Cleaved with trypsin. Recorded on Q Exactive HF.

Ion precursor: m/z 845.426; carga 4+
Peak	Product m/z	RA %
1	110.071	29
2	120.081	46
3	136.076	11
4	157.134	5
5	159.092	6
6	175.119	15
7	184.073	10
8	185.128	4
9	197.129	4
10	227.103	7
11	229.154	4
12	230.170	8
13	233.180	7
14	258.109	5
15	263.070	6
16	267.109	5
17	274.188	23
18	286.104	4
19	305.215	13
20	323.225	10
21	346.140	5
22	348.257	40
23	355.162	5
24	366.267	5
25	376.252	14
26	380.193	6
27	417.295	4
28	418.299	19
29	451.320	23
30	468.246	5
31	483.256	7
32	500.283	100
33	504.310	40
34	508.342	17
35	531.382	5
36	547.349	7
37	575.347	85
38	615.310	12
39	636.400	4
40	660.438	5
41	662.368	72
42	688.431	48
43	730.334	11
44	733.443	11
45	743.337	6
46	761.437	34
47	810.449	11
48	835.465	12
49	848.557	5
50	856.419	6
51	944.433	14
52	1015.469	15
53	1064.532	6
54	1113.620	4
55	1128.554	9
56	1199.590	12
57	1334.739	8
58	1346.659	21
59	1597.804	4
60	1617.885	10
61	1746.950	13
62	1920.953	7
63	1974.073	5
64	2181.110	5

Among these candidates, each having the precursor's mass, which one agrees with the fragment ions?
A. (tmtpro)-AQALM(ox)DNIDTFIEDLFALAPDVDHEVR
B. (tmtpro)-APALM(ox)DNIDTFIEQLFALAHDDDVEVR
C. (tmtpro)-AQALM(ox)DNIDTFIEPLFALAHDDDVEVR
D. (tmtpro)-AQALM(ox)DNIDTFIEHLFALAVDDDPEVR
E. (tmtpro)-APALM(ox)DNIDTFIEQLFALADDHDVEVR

Option D. Ion matches (b and y): 8 for A, 3 for B, 8 for C, 16 for D and 3 for E.

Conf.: 99%
Peak labels: 500.283 is y4+ | 575.347 is b3+ | 688.431 is b4+ | 120.081 is imm(F) | 504.310 is b2+ | 348.257 is a1+ | 110.071 is imm(H) | 274.188 is y2+ | 1346.659 is y12+ | 1015.469 is y9+ | 175.119 is y1+ | 944.433 is y8+ | 376.252 is b1+ | 305.215 is intact tag | 615.310 is y5+ | 1199.590 is y11+ | 835.465 is b5+ | 730.334 is y6+ | 1128.554 is y10+ | 483.256 is y4-NH3+ | 547.349 is a3+ | 227.103 is internal-PE | 380.193 is internal-IEH | 263.070 is internal-M(ox)D | 1064.532 is b7+ | 660.438 is a4+ | 157.134 is internal-AL-CO | 267.109 is internal-EH | 185.128 is internal-AL | 1113.620 is b8-CH4SO+